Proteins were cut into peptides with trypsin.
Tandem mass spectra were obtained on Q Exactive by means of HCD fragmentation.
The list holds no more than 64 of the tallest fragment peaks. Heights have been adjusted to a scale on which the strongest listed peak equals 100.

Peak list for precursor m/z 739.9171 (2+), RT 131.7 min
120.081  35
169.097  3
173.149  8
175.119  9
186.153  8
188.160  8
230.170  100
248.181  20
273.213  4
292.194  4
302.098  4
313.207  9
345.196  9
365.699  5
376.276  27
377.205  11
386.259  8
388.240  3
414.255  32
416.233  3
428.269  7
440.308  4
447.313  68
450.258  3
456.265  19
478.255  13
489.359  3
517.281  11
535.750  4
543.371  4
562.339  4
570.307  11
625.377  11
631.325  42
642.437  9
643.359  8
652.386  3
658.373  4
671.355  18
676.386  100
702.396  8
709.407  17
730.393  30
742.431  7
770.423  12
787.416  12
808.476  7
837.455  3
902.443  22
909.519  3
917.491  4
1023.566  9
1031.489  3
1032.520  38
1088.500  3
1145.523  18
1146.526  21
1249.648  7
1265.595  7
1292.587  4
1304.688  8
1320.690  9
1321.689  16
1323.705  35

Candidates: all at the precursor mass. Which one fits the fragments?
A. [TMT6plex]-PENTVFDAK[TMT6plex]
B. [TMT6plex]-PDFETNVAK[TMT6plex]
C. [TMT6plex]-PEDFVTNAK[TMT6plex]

A. Compare the matched b and y ions: 13 for A, 3 for B and 5 for C.

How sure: 99%
Ion assignments: whole tag 230.17; y2 447.31; b7 1032.52; F immonium 120.08; y1 376.28; b2 456.27; b4 671.36; y4 709.41; b5 770.42; b3 570.31; y7 1023.57; a4 643.36; a5 742.43; y5 808.48; a2 428.27; y3 562.34; b6 917.49; y6 909.52